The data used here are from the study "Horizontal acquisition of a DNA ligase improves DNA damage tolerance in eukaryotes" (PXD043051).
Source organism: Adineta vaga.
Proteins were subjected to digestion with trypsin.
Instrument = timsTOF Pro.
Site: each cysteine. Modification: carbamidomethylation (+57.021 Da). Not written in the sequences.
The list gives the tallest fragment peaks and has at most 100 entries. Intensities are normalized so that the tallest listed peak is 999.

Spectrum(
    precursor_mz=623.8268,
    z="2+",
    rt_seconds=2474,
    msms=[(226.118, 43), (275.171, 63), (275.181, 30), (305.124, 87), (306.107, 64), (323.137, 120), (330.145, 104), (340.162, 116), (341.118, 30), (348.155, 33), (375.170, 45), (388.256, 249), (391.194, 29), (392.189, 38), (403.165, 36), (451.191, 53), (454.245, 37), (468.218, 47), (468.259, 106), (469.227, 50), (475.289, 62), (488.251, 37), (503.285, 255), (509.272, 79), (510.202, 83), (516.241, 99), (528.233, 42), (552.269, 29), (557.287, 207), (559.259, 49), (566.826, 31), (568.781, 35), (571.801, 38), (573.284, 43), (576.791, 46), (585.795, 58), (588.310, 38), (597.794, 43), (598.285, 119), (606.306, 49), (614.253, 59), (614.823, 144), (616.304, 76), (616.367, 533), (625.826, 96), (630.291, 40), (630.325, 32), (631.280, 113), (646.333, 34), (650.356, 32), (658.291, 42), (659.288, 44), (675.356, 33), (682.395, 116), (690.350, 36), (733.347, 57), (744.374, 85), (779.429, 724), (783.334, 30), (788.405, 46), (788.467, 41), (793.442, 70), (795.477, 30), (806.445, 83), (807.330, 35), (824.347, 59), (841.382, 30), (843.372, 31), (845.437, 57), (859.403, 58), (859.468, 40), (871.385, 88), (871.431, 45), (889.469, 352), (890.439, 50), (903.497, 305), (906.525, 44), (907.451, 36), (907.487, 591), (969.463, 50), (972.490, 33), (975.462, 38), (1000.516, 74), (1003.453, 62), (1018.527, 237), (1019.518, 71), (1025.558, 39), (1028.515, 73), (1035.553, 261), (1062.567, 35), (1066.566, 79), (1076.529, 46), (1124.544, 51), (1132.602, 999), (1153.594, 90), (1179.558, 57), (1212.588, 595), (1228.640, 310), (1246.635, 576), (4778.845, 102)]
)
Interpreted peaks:
mz,ion
1132.602,y10
779.429,y7
907.487,y8
616.367,y6
889.469,y8-H2O
1035.553,y9
503.285,y5
388.256,y4
1018.527,y9-NH3
614.823,p-H2O^2
323.137,b3-NH3
340.162,b3
631.280,b5
744.374,b6
509.272,y9-H2O^2
275.171,y3
614.253,b5-NH3
859.403,b7
451.191,b4-NH3
468.218,b4
226.118,internal-PQ
454.245,y8^2
972.490,b8
630.325,internal-PQQYL
841.382,b7-H2O
First choice: NPQQYLDLGAK
Confidence in the match: 99%
PTMs: none | Bond coverage: 8 of 10
Looks chimeric with: KYNTPELETLTIPSHK/3 at m/z 624.34, with y4 468.259, y7 795.477, y9 1025.558, b9 1076.529